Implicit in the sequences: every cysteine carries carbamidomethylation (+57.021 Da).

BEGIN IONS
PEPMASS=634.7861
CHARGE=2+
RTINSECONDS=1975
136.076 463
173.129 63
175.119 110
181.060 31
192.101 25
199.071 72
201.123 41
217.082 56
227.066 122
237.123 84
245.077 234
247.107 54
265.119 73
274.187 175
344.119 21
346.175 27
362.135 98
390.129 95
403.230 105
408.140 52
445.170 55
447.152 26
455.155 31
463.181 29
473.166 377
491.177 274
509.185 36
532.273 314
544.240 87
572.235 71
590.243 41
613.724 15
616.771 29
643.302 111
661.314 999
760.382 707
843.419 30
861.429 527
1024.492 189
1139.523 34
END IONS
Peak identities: 175.119 is y1 | 274.187 is y2 | 403.230 is y3 | 532.273 is y4 | 661.314 is y5 | 760.382 is y6 | 861.429 is y7 | 1024.492 is y8 | 1139.523 is y9 | 245.077 is b2 | 408.140 is b3 | 509.185 is b4 | 643.302 is y5-H2O | 843.419 is y7-H2O | 227.066 is b2-H2O | 390.129 is b3-H2O | 491.177 is b4-H2O | 590.243 is b5-H2O | 217.082 is a2 | 173.129 is int(TV-CO) | 201.123 is int(TV) | 237.123 is int(YT-CO) | 247.107 is int(YT-H2O) | 265.119 is int(YT) | 136.076 is imm. Y
Interpretation: EDYTVEEEVR, probability 0.99
Modified residues: none
From protein: E3 ubiquitin-protein ligase RNF115 (RNF115, Q9Y4L5)
Residues: 233-242
Taxon: Homo sapiens
Order not shown by the fragments: none

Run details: Species sampled: Homo sapiens. The digest was prepared with trypsin. Fragmentation | HCD.